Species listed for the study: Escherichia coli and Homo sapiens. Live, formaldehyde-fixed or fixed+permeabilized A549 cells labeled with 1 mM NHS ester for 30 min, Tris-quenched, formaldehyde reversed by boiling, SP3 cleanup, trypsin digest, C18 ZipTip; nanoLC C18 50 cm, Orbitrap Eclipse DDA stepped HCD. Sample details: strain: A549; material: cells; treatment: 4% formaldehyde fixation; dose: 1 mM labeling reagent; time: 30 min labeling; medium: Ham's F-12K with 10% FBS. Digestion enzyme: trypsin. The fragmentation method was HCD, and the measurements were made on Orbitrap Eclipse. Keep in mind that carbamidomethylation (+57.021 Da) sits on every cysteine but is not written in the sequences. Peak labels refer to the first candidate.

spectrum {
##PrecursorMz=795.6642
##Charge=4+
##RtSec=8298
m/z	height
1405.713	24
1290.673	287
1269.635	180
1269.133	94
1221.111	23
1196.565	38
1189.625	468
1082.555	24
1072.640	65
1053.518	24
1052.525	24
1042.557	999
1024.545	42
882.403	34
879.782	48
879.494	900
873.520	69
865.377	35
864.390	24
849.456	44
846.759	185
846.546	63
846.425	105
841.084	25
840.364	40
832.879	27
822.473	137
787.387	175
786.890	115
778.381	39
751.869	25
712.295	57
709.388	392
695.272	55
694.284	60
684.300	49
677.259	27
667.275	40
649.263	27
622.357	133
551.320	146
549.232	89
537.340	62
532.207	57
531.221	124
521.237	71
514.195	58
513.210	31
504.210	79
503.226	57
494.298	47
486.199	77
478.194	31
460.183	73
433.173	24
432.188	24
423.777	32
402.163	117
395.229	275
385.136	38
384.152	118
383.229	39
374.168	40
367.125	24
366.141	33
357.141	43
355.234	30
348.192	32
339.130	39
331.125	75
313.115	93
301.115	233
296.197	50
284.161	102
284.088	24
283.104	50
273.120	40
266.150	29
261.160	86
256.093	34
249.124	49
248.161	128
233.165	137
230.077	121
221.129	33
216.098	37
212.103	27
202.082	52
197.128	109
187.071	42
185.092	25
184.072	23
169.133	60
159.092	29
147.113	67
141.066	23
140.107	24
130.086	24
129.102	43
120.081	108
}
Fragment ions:
147.11: y1 +K
873.52: y7
849.46: y13++
1024.55: y16++ +NVH
1269.13: y20++
846.43: y20+++
261.16: b2 +FL
348.19: b3 +S
129.10: y1-H2O
130.09: y1-NH3
233.17: a2
120.08: immonium F
846.76: y20+++ 13C
1269.64: y20++ 13C
Best hit: FLSPVVPNYDNVHPNYHK[Propionyl]EPFLQQLK (confidence 30%)
Neutral mass: 3178.628 Da